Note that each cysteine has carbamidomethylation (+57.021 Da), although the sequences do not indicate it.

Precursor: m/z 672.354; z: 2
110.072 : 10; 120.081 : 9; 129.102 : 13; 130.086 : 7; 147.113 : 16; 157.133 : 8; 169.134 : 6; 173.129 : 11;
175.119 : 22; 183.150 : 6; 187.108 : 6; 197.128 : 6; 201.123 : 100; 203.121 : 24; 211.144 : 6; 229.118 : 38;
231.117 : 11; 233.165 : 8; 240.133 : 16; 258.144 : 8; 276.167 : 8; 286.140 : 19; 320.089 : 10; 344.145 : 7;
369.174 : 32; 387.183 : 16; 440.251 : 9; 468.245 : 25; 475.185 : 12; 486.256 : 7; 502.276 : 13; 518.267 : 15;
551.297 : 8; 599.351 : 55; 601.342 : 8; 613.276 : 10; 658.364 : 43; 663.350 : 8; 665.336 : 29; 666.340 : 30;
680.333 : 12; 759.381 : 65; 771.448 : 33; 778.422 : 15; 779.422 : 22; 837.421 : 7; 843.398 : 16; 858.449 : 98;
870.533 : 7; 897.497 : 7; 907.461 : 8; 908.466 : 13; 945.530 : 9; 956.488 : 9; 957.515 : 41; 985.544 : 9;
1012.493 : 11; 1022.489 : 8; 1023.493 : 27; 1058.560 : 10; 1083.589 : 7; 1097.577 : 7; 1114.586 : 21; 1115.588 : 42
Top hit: DIGTVVCPNAAVK 99%
PTMs: only the fixed ones
Formula: C57H98N16O19S
Monoisotopic mass: 1342.6915 Da
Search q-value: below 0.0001
Order not fixed by the main ion series: D1-I2, P8-V12
Peak labels: y1+ at 147.113, y6+ at 599.351, y7+ at 759.381, y8+ at 858.449, y9+ at 957.515, y10+ at 1058.560, y11+ at 1115.588, b2+ at 229.118, b3+ at 286.140, b4+ at 387.183, b5+ at 486.256, y1-H2O+ at 129.102, y1-NH3+ at 130.086, y11-H2O+ at 1097.577, b4-H2O+ at 369.174, b5-H2O+ at 468.245, a2+ at 201.123, a3+ at 258.144, precursor-H2O++ at 663.350
Looks chimeric with: DGM(ox)DELFNQTR (2+, m/z 671.29): y1+ at 175.119, y2+ at 276.167, b3+ at 320.089, y4+ at 518.267, y5+ at 665.336, y6+ at 778.422, y7+ at 907.461, y8+ at 1022.489

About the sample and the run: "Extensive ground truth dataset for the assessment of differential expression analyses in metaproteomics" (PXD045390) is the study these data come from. enzyme=trypsin. Setup: Orbitrap Exploris 480, HCD.